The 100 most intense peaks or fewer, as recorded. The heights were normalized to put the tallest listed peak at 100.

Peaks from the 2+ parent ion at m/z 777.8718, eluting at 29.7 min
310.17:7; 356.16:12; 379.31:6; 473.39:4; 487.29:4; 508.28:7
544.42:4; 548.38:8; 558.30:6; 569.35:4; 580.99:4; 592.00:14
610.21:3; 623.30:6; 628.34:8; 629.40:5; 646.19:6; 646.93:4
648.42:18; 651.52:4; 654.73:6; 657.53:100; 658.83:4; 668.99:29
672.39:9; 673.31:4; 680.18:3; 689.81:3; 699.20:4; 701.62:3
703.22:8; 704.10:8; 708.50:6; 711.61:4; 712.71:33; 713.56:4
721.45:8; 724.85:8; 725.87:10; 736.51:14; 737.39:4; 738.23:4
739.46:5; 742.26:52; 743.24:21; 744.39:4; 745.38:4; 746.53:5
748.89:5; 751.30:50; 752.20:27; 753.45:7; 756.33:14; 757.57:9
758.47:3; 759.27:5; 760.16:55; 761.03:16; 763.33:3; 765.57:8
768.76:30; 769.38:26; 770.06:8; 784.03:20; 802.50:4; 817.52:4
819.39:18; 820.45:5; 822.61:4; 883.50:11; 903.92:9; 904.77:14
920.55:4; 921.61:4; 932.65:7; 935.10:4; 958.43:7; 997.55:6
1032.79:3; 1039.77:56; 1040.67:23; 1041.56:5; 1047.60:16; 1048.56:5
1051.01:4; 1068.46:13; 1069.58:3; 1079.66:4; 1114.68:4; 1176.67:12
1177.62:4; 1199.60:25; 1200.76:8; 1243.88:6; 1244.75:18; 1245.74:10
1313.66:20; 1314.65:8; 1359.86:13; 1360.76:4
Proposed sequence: IQHEDIFNAMHSI
Match probability: 99%
Alternatives: n/a
PTMs: none
Precursor mass error: -0.4 ppm
Bond coverage: 11 of 12
Taxon: Eubacterium limosum
Neutral mass: 1553.729 Da
Stretches of unproven order: S12-I13
Marked peaks:
y11²⁺	657.53
b12²⁺ or y12-H2O²⁺	712.71
p-H2O²⁺	768.76
b11²⁺	668.99
b10	1199.60
y11	1313.66
y7	819.39
y9	1047.60
b6	736.51
b9	1068.46
y3	356.16
y10	1176.67
b7	883.50
y6	672.39
y11+i	1314.65
b10+i	1200.76
y12²⁺	721.45
y8	932.65
b4	508.28
b5	623.30
y5	558.30
b3	379.31
b8	997.55
y9+i	1048.56
y7+i	820.45
y4	487.29
b6+i	737.39
y10+i	1177.62
y6+i	673.31
y7-NH3	802.50
b9+i	1069.58

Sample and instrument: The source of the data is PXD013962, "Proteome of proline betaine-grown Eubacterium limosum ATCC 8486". The sample derives from Eubacterium limosum. Recorded for this sample: strain: ATCC 8486; material: cells; medium: defined medium with 50 mM proline betaine; treatment: growth substrate proline betaine. Protease for the digest: trypsin. Data were collected on Orbitrap Fusion. Low-resolution MS/MS; allow 0.5 m/z on fragment masses.